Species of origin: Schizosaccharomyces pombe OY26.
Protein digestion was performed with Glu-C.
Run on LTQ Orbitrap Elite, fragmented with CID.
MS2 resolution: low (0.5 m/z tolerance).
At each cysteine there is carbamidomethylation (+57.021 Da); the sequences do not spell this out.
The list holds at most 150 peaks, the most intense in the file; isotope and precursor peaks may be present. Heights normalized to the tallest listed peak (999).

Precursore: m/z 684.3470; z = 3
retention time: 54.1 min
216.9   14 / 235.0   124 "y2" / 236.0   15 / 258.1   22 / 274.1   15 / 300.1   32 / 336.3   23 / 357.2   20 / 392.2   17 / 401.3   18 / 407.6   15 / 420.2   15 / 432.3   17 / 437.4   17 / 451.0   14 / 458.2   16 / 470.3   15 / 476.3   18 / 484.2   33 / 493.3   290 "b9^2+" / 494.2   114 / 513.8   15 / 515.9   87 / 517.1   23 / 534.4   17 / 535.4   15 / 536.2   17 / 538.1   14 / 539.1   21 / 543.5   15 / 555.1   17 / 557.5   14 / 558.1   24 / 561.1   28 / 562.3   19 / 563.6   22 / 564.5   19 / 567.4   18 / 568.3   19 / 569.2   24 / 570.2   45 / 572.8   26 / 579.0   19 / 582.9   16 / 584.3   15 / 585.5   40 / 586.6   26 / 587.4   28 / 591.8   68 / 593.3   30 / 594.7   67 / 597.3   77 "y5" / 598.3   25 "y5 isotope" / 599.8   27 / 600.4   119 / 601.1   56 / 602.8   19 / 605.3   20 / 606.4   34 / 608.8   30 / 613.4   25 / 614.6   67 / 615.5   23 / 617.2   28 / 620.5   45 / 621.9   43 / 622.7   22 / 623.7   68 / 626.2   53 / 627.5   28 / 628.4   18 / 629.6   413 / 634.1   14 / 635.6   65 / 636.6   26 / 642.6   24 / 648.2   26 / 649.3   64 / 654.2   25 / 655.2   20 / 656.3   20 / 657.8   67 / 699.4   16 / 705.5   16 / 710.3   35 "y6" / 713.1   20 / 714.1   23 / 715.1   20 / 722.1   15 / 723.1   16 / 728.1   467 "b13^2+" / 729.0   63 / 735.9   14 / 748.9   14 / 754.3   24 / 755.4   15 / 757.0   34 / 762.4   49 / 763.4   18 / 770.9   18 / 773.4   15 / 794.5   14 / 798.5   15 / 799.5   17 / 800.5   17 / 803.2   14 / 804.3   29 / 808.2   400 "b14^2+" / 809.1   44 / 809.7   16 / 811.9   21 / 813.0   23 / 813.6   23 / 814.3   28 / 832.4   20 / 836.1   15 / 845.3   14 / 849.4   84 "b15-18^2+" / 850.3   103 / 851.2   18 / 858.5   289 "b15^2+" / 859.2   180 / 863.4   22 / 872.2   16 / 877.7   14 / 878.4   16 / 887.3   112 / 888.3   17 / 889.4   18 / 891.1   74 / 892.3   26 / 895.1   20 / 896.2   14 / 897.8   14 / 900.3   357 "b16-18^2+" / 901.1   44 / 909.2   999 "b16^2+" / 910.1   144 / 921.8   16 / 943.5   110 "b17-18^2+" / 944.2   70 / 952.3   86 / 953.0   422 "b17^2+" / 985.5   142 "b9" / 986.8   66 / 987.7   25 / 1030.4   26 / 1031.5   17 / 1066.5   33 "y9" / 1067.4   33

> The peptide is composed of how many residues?
A total of 18 residues.

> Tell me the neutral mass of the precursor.
2050.019 Da, which is the difference m/z − 1.00728 multiplied by 3.

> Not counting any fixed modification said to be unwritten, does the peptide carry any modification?
None.

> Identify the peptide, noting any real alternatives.
GLKRLSKSDPCVLCTTSE
Reliability: very high

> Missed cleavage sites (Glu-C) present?
No missed cleavages.

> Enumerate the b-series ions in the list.
b9, b13, b14, b15, b16 and b17.

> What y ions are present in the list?
y2, y5, y6 and y9.